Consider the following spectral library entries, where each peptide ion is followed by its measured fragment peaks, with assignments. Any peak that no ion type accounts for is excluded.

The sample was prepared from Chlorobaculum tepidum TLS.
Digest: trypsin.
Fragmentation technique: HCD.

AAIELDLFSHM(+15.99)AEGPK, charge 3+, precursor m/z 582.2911
244.1656 18 y2
256.1656 21 b3
301.1873 61 y3
340.1505 37 int. ELD-H2O
342.2025 19 int. LDL
358.1613 39 int. ELD
361.1858 13 y7-CH4SO++
385.2090 12 b4
393.1847 11 y7++
430.2296 13 y4
436.7002 19 y8++
471.2453 23 int. IELD
478.2356 17 y9-CH4SO++
501.2673 22 y5
510.2348 26 y9++
534.7778 23 y10-CH4SO++
566.7767 43 y10++
584.3047 27 y6-CH4SO
592.2913 31 y11-CH4SO++
624.2902 51 y11++
648.3024 26 y6
648.8336 49 y12-CH4SO++
680.8319 100 y12++
713.3547 40 y13-CH4SO++
721.3624 37 y7-CH4SO
736.3479 42 y13-H2O++
745.3533 66 y13++
769.8963 24 y14-CH4SO++
785.3610 40 y7
801.8948 25 y14++
808.3947 83 y8-CH4SO
872.3928 96 y8
955.4628 77 y9-CH4SO
1019.4605 70 y9
1068.5454 19 y10-CH4SO
1132.5444 18 y10
1183.5720 28 y11-CH4SO
1247.5699 25 y11
Conf.: confident, 99%

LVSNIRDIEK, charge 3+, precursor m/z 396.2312
185.1650 100 a2
213.1596 14 b2
258.1453 27 y2-H2O
276.1552 16 y2
389.2413 13 y3
487.7681 64 y8++
510.2931 93 b5-NH3
537.3018 21 y9++
798.4486 16 b7
887.4933 12 y7
974.5271 44 y8
Conf.: confident, 99%

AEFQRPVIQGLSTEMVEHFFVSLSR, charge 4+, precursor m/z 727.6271
201.0866 78 b2
462.2674 44 y4
676.3455 59 y11++
708.4088 83 y6
828.4407 97 b7
834.9057 83 y14++
855.4738 95 y7
856.4760 100 y7 iso1
903.1379 47 y23+++
919.9613 44 y16++
941.5183 88 b8
992.5284 89 y8
1220.6467 79 y10
1480.7242 47 y12
Conf.: confident, 99%

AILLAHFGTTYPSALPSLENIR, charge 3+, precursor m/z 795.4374
183.1493 3 int. LP-CO
185.0917 7 int. PS
185.1281 7 b2
200.1395 2 int. NI-CO
211.1432 3 int. LP
227.1756 2 int. IL
228.1339 3 int. NI
238.1180 13 int. PSA-H2O
256.1288 14 int. PSA
288.2027 13 y2
298.2121 4 b3
402.2472 6 y3
414.7326 7 y7++
482.3340 3 b5
531.2894 3 y4
591.3956 3 a6
619.3933 6 b6
644.3731 4 y5
731.4037 15 y6
766.4582 7 b7
810.4471 3 y7-H2O
811.4279 3 y7-NH3
828.4565 100 y7
906.5170 3 b9-H2O
924.5255 5 b9
941.5406 9 y8
1007.5657 11 b10-H2O
1012.5839 4 y9
1025.5769 8 b10
1099.6106 7 y10
1170.6244 12 b11-H2O
1188.6422 11 b11
1196.6638 10 y11
1425.7451 2 b14-H2O
1443.7572 3 b14
Conf.: confident, 99%

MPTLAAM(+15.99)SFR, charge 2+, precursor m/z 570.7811
201.1055 24 a2
229.1000 14 b2
312.1378 23 b3-H2O
312.1904 18 int. PTL
330.1476 30 b3
473.2624 21 y9-CH4SO++
505.2595 52 y9++
556.2534 20 y4
563.2924 48 y5-CH4SO
627.2923 31 y5
634.3312 87 y6-CH4SO
698.3290 100 y6
747.4151 55 y7-CH4SO
811.4135 58 y7
848.4607 94 y8-CH4SO
912.4590 74 y8
945.5142 38 y9-CH4SO
1009.5159 30 y9
Conf.: confident, 99%